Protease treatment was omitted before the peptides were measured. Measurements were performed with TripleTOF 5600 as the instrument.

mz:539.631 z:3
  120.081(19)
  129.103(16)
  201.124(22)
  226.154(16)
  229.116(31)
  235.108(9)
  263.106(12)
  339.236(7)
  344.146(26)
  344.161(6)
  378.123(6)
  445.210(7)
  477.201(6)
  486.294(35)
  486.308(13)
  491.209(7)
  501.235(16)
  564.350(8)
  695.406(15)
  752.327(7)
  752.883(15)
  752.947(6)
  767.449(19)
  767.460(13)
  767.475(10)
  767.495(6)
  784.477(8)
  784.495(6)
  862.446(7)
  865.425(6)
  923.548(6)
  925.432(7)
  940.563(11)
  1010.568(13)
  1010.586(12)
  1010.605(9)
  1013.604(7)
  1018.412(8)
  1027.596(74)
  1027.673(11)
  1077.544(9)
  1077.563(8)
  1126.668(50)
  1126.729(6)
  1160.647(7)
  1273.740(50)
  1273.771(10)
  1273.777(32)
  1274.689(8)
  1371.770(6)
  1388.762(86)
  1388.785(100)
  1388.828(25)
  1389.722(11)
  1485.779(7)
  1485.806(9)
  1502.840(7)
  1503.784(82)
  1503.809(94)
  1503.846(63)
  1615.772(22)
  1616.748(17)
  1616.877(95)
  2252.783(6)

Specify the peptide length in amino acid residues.
15 residues in total.

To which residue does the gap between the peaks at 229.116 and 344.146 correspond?
Taking the difference yields 115.030, in agreement with aspartate (D), residue mass 115.027.

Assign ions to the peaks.
- 784.477: y7
- 940.563: y9
- 1027.596: y10
- 1126.668: y11
- 1273.740: y12
- 1388.762: y13
- 1503.784: y14
- 229.116: b2
- 344.146: b3
- 491.209: b4
- 1485.779: b14
- 767.449: y7-NH3
- 923.548: y9-NH3
- 1010.568: y10-NH3
- 201.124: a2
- 1616.877: parent
- 120.081: Imm-F

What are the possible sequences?
IDDFVSGVPRAARTL (confident)

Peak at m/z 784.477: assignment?
m/z 784.477 is due to y7, that is, the last 7 residues (PRAARTL), charge 1+.

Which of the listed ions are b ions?
b2, b3, b4 and b14.

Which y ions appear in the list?
y7, y9, y10, y11, y12, y13 and y14.

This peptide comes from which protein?
Integrin alpha-V (ITGAV, P06756), residues 266 to 280.